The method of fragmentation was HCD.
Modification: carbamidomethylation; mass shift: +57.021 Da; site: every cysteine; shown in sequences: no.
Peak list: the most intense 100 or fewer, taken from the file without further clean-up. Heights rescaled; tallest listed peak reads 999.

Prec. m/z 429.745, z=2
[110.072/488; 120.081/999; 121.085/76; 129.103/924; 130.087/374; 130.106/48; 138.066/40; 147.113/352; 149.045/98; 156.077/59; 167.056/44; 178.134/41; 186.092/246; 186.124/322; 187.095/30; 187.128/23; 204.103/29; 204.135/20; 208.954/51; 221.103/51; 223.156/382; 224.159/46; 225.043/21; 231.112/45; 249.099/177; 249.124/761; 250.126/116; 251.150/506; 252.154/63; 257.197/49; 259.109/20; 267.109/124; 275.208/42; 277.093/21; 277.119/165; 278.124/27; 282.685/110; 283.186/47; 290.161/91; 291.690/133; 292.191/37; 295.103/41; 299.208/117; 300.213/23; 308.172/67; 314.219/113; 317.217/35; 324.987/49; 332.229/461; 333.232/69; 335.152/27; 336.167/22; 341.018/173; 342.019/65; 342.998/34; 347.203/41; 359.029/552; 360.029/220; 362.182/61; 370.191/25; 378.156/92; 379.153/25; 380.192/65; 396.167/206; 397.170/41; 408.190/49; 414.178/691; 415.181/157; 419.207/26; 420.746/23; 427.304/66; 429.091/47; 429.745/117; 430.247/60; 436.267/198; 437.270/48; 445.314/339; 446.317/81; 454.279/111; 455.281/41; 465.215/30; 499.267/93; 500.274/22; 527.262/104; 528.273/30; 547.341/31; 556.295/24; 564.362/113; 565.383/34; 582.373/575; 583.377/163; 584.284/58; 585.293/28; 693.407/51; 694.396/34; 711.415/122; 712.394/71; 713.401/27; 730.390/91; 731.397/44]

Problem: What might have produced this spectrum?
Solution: FEHIGKK
How sure: high

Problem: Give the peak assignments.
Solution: [(147.113, "y1"), (275.208, "y2"), (332.229, "y3"), (445.314, "y4"), (582.373, "y5"), (291.690, "y5++"), (711.415, "y6"), (277.119, "b2"), (414.178, "b3"), (527.262, "b4"), (584.284, "b5"), (129.103, "y1-H2O"), (130.087, "y1-NH3"), (257.197, "y2-H2O"), (314.219, "y3-H2O"), (427.304, "y4-H2O"), (693.407, "y6-H2O"), (694.396, "y6-NH3"), (347.203, "y6-H2O++"), (259.109, "b2-H2O"), (396.167, "b3-H2O"), (249.124, "a2"), (499.267, "a4"), (429.745, "p++"), (186.124, "int(GK)"), (223.156, "int(HI-CO)"), (249.099, "int(EH-H2O)"), (251.150, "int(HI)"), (267.109, "int(EH)"), (299.208, "int(IGK)"), (308.172, "int(HIG)"), (362.182, "int(EHI-H2O)"), (380.192, "int(EHI)"), (436.267, "int(HIGK)"), (110.072, "Imm-H"), (120.081, "Imm-F"), (121.085, "Imm-F iso1"), (130.106, "y1-H2O iso1"), (187.128, "int(GK) iso1"), (224.159, "int(HI-CO) iso1"), (250.126, "a2 iso1"), (252.154, "int(HI) iso1"), (278.124, "b2 iso1"), (292.191, "y5++ iso1"), (300.213, "int(IGK) iso1"), (333.232, "y3 iso1"), (397.170, "b3-H2O iso1"), (415.181, "b3 iso1"), (430.247, "p++ iso1"), (437.270, "int(HIGK) iso1"), (446.317, "y4 iso1"), (500.274, "a4 iso1"), (583.377, "y5 iso1")]

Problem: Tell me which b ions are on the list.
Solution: b2, b3, b4 and b5.

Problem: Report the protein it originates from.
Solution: Catalase (CAT, P04040), residues 100 to 106.

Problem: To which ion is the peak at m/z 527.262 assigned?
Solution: m/z 527.262 corresponds to b4, i.e. the first 4 residues (FEHI), charge 1+.

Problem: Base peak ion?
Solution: m/z 120.081: Imm-F, the immonium ion of phenylalanine.